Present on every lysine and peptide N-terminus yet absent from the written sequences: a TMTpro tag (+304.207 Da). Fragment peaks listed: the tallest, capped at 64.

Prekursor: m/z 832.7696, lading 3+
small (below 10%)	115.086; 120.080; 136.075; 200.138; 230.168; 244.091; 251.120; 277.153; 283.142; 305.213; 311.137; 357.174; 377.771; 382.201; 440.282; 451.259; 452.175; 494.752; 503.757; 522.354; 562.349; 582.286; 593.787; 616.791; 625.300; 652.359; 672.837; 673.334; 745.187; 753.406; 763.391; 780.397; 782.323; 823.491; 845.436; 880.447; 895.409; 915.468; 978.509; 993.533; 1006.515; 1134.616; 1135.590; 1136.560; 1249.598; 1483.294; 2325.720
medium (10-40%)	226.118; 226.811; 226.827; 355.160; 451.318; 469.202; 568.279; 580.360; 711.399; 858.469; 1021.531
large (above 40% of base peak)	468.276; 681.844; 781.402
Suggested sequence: YPSEPQENLLYFMEK - 99%
Modified residues: only the fixed ones
Bond coverage: 11 of 14
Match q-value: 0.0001
Observed mass: 2495.287 Da
Order not fixed by the main ion series: P2-S3, P5-Q6, E7-N8
Marked peaks: 451.318 is y1 | 580.360 is y2 | 711.399 is y3 | 858.469 is y4 | 1021.531 is y5 | 1134.616 is y6 | 468.276 is b1 | 652.359 is b3 | 781.402 is b4 | 1006.515 is b6 | 1249.598 is b8 | 562.349 is y2-H2O | 763.391 is b4-H2O | 440.282 is a1 | 753.406 is a4 | 226.118 is internal PQ | 244.091 is internal EN | 277.153 is internal LY | 283.142 is internal YF-CO | 311.137 is internal YF | 355.160 is internal EPQ | 357.174 is internal ENL | 469.202 is internal PQEN | 582.286 is internal PQENL | 120.080 is immonium F | 136.075 is immonium Y | 305.213 is intact tag

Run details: Digestion: trypsin. Source instrument: Orbitrap Fusion Lumos.